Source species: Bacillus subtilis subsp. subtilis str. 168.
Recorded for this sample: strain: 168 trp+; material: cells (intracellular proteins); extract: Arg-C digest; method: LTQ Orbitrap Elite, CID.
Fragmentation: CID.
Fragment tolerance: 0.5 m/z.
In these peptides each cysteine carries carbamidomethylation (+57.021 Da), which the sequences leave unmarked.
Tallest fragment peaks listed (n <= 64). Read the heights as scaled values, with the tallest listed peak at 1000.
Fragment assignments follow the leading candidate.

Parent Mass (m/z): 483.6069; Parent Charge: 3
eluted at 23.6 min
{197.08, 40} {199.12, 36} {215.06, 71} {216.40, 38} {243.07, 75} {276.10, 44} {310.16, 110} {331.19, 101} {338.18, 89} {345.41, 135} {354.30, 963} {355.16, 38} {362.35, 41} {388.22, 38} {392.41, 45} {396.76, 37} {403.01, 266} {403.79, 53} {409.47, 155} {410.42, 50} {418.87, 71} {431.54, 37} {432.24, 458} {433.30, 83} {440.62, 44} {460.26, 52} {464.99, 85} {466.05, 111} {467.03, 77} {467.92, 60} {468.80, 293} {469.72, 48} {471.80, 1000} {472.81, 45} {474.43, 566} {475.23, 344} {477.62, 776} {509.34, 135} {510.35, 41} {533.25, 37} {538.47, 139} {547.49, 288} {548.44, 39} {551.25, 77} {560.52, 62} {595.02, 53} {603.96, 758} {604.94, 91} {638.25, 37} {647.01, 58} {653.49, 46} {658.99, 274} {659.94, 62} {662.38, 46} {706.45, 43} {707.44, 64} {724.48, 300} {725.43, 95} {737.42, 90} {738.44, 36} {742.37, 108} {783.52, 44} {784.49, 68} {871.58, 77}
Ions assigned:
- a2, 215.06
- b2, 243.07
- y3, 331.19
- b3-H2O, 338.18
- y6-H2O++, 345.41
- y6++, 354.30
- y10+++, 403.01
- y7++, 418.87
- y4, 432.24
- y4 isotope, 433.30
- p-H2O+++, 477.62
- b8++, 509.34
- y9-H2O++, 538.47
- y9++, 547.49
- y10++, 603.96
- y6, 707.44
- b6, 742.37
Interpretation: EILEKEFKTGVR
Chance of being right: 99%
Mods: none; Formula: C65H109N17O20; Share of listed intensity explained: 47%; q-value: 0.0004; Residues the ladder does not order: E1-I2, E4-K5, F7-K8, G10-R12